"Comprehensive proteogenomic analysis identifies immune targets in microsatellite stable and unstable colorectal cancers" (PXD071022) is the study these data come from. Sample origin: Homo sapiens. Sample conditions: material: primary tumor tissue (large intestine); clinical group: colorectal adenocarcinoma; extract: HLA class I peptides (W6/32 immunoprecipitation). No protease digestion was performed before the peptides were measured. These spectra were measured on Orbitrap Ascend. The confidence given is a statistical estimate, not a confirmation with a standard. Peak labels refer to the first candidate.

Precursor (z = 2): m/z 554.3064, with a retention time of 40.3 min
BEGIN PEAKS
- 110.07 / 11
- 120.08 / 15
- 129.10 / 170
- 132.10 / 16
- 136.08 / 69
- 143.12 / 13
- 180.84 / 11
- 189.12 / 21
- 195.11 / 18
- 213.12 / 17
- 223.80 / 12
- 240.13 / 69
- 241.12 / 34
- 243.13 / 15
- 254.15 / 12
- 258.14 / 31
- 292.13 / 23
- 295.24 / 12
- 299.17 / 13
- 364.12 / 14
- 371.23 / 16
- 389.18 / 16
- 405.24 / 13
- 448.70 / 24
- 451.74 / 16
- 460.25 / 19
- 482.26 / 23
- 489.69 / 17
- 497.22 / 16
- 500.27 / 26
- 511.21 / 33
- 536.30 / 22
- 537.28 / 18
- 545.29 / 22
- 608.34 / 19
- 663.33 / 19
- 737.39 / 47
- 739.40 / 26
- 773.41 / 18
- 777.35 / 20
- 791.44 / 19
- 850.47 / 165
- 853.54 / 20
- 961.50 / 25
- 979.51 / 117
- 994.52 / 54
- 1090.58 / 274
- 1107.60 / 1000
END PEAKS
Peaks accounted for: y1+ = 132.10; y2+ = 189.12; y5+ = 608.34; y6+ = 737.39; y7+ = 850.47; y8+ = 979.51; b2+ = 258.14; b3+ = 371.23; b4+ = 500.27; b6+ = 791.44; b7++ = 460.25; y3-H2O+ = 299.17; y8-H2O+ = 961.50; b2-H2O+ = 240.13; b2-NH3+ = 241.12; b4-H2O+ = 482.26; b6-H2O+ = 773.41; b7-NH3++ = 451.74; parent+ = 1107.60; imm(Y) = 136.08
Plausible peptides:
- KELEKYQGL (99%)
Modifications: none
Formula: C50H82N12O16
Calculated monoisotopic mass: 1106.5972 Da
Precursor error: +1.0 ppm
Bond coverage: 7 of 8
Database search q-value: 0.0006
Protein: Early endosome antigen 1 (EEA1, Q15075)
Position in protein: 111-119
Precursor neutral mass: 1106.598 Da
Residues whose order the peaks leave open: K5-Y6